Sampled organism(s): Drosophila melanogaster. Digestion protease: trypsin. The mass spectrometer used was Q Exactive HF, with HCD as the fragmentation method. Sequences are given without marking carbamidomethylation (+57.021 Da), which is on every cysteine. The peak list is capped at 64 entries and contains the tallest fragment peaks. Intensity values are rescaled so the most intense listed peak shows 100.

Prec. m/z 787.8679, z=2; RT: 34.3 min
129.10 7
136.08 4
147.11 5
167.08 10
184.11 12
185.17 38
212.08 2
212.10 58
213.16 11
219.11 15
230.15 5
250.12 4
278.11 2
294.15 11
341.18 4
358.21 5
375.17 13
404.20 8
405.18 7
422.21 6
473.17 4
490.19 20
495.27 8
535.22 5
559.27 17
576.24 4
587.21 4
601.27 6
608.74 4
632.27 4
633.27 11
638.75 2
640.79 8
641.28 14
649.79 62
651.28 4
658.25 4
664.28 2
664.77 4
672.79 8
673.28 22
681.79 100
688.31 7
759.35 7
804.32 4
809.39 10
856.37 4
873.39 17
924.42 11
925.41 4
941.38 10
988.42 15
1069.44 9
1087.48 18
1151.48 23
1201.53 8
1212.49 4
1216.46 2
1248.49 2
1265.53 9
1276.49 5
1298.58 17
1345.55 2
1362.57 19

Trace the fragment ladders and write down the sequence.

The precursor ion (m/z 787.8679, charge 2+) has a neutral mass of 1573.721 Da.

y-ion series, C-terminus onward, starting at 19.018 (water plus a proton):
y1 147.11: +128.09 = K
y2 294.15: +147.04 = M(+15.99)
y3 422.21: +128.06 = Q
y4 559.27: +137.06 = H
y5 688.31: +129.04 = E
y6 759.35: +71.04 = A
y7 873.39: +114.04 = N
y8 988.42: +115.03 = D
y9 1151.48: +163.06 = Y
y10 1265.53: +114.05 = N
y11 1362.57: +97.04 = P
Spacing between the final y ion and MH+: 212.16 = a gap consistent with L/I + V

Combined: <212.16>PNYDNAEHQM(+15.99)K. These steps give only the mass of each gap.

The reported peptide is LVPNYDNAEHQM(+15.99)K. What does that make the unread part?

LV weighs 212.152, for the gap of 212.16.
Calculated mass 1573.719 Da; observed 1573.721 Da.

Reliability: 99%
Peak assignments:
y11²⁺ 681.79
y11-CH4SO²⁺ 649.79
internal PN 212.10
a2 185.17
y9 1151.48
y11-NH3²⁺ 673.28
internal PNYD 490.19
y11 1362.57
y9-CH4SO 1087.48
y11-CH4SO 1298.58
y4 559.27
y7 873.39
y8 988.42
internal PNY 375.17
internal PN-CO 184.11
b2 213.16
y2 294.15
y10²⁺ 633.27
y8-CH4SO 924.42
y7-CH4SO 809.39
y10 1265.53
y3-H2O 404.20
y11-H2O²⁺ 672.79
y10-CH4SO 1201.53
y4-CH4SO 495.27
y6 759.35
y1-H2O 129.10
y3-NH3 405.18
y5 688.31
y3 422.21
y3-CH4SO 358.21
y1 147.11
y2-CH4SO 230.15
y7-NH3 856.37
internal NY-CO 250.12
y9²⁺ 576.24
imm(Y) 136.08
y11-NH3 1345.55
internal NY 278.11
y10-NH3 1248.49